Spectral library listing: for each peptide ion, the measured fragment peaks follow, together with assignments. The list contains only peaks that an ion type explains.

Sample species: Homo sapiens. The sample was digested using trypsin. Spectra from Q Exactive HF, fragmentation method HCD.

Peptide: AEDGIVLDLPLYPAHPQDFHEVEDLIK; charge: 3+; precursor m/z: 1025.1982
286.141 [27] internal DGI
316.113 [10] b3+
373.136 [32] b4+
373.281 [9] y3+
385.211 [14] internal DGIV
415.185 [9] internal EDGI
458.227 [49] a5+
468.214 [9] b5-H2O+
486.223 [33] b5+
557.295 [17] a6+
585.291 [21] b6+
617.355 [10] y5+
698.376 [9] b7+
716.431 [10] y6+
735.372 [8] y12++
813.405 [15] b8+
887.937 [57] y15++
969.470 [21] y16++
1074.529 [100] y18++
1129.610 [21] y9+
1131.069 [36] y19++
1188.573 [31] y20++
1469.709 [68] y12+
1606.758 [12] y13+
Probability: 0.99

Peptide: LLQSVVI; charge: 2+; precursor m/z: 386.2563
72.082 [89] Imm-V
84.046 [3] Imm-Q-NH3
86.097 [100] Imm-L/I
101.072 [12] Imm-Q
132.103 [61] y1+
187.108 [4] internal SV
198.088 [7] internal QS-H2O
199.145 [2] internal VV
199.182 [8] a2+
213.162 [3] y2-H2O+
216.097 [5] internal QS
227.177 [7] b2+
231.172 [9] y2+
242.150 [6] internal LQ
268.167 [2] internal SVV-H2O
286.178 [4] internal SVV
297.156 [8] internal QSV-H2O
315.170 [4] internal QSV
355.236 [9] b3+
424.257 [13] b4-H2O+
428.249 [2] internal LQSV
442.267 [6] b4+
513.339 [3] a5+
523.327 [5] b5-H2O+
541.336 [2] b5+
Probability: 0.95

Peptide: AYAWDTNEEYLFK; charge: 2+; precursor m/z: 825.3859
120.081 [38] Imm-F
129.103 [47] y1-H2O+
130.087 [14] y1-NH3+
136.076 [72] Imm-Y
147.114 [29] y1+
159.094 [71] Imm-W
207.114 [90] a2+
235.109 [100] b2+
294.182 [19] y2+
306.145 [33] b3+
407.265 [15] y3+
570.326 [24] y4+
699.368 [13] y5+
942.450 [16] y7+
1043.506 [34] y8+
1158.545 [62] y9+
1344.612 [26] y10+
1415.635 [19] y11+
Probability: 0.99

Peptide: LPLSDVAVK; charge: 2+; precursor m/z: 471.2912
70.066 [83] Imm-P
72.082 [54] Imm-V
84.082 [23] Imm-K-NH3
86.097 [100] Imm-L/I
88.040 [3] Imm-D
129.103 [59] y1-H2O+
130.087 [9] y1-NH3+
143.118 [11] internal VA-CO
147.114 [18] y1+
171.115 [3] internal VA
173.130 [3] internal LS-CO
183.150 [35] a2+
201.124 [10] internal LS
211.146 [18] b2+
246.184 [5] y2+
317.219 [3] y3+
413.206 [5] internal PLSD
414.747 [39] y8++
416.295 [4] y4+
531.313 [3] y5+
618.349 [22] y6+
731.432 [16] y7+
828.489 [6] y8+
Probability: 0.99